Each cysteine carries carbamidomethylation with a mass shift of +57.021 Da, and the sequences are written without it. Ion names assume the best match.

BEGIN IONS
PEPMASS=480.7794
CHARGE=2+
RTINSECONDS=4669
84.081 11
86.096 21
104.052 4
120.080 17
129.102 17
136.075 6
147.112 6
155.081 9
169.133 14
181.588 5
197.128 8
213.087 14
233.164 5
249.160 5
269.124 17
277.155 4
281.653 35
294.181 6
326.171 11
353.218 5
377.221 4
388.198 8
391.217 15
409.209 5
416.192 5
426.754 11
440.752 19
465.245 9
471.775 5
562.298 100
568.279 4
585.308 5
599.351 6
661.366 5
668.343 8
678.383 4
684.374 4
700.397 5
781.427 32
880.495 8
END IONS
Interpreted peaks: 599.351 = y5, 700.397 = y6 +T, 233.164 = a2, 471.775 = precursor-H2O++, 86.096 = imm L/I, 120.080 = imm F
Likeliest peptide: LFTPDVIR (prob. 0.90)
PTMs: none
Calculated monoisotopic mass: 959.5440 Da
Species: Homo sapiens
Order not fixed by the main ion series: L1-F2, P4-R8
Apparently also in the isolation window: MKPVPDLVPGNFK, 3+, precursor 481.27. Ions: 147.112 = y1, 294.181 = y2, 465.245 = y4, 562.298 = y5, 661.366 = y6, 668.343 = b6, 781.427 = b7, 880.495 = b8

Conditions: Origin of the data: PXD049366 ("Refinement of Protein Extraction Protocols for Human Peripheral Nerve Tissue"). The sample comes from Homo sapiens. The sample: material: sural nerve tissue, fresh frozen; extract: RIPA buffer then 8 M urea, Bullet Blender; dose: 4700 µg tissue. Proteolytic enzyme: trypsin. How were the spectra acquired? On Orbitrap Eclipse, using HCD.